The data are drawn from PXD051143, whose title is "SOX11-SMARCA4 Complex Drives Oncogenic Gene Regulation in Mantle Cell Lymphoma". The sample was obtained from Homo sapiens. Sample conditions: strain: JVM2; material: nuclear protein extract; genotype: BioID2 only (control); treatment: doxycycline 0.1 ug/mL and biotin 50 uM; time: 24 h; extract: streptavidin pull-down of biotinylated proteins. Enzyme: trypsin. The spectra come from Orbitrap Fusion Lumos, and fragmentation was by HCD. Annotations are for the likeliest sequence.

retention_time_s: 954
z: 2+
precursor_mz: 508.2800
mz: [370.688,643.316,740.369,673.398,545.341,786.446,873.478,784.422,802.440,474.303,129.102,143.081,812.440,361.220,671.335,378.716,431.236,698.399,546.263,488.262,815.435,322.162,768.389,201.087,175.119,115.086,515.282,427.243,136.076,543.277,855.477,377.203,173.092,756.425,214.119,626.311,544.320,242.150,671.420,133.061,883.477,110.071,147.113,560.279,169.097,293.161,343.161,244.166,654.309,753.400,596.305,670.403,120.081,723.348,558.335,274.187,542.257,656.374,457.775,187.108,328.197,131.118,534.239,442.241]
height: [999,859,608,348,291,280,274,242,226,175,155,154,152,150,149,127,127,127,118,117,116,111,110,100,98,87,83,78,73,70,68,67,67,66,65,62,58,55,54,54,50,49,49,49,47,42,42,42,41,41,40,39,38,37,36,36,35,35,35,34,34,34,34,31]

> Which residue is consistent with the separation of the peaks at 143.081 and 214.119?
Difference 71.038, in line with alanine (A) (residue mass 71.037).

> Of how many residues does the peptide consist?
10 residues in total.

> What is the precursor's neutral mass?
Neutral mass: 1014.545 Da; formula: (m/z − 1.00728) × 2.

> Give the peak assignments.
ion	m/z
y(1) +R	175.119
y(2) +V	274.187
y(3) +S	361.220
y(4) +I	474.303
y(5) +A	545.341
y(6) +Q	673.398
y(7) +E	802.440
y(8) +A	873.478
b(2) +AA	143.081
b(3) +A	214.119
b(4) +E	343.161
b(6) +QA	542.257
y(6)-NH3	656.374
y(6)-H2O++	328.197
a(2)	115.086

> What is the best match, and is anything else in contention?
AAAEQAISVR
Confidence: high

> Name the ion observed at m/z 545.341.
You are looking at y(5) at m/z 545.341, which corresponds to the last 5 residues (AISVR), charge 1+.

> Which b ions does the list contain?
b2, b3, b4 and b6.